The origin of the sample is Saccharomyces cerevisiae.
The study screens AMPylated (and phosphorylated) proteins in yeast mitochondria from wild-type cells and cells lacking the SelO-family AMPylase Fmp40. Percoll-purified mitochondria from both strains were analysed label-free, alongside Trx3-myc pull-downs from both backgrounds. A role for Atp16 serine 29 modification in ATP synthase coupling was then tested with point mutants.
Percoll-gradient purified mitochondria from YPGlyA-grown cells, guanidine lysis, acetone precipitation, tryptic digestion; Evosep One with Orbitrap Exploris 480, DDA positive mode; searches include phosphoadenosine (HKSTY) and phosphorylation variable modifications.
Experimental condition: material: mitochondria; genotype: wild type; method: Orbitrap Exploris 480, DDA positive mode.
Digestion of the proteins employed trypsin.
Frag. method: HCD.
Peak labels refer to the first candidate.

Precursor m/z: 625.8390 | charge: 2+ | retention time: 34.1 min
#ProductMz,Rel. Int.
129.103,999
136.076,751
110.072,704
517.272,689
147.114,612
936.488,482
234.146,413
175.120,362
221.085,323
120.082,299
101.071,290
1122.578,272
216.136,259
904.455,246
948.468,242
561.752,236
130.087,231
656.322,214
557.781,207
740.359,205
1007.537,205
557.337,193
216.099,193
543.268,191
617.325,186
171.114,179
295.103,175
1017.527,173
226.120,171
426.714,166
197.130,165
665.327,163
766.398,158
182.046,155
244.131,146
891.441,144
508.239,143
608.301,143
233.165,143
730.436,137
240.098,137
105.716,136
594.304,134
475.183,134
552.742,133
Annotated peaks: 129.103 [y1-H2O] | 130.087 [y1-NH3] | 147.114 [y1] | 216.136 [a2] | 226.120 [b2-H2O] | 234.146 [y2] | 244.131 [b2] | 617.325 [parent-NH3^2] | 904.455 [b8] | 1007.537 [y9] | 1017.527 [b9] | 1122.578 [y10]
Candidate: KDLESLSMISK [0.99]
PTMs: none
Chemical formula: C53H95N13O19S
Explained intensity: 32%
Cleavages seen: 5 of 10
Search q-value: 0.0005
Protein: Exoribonuclease II, mitochondrial (DSS1, P39112)
Measured neutral mass: 1249.663 Da
Stretches of unproven order: L3-M8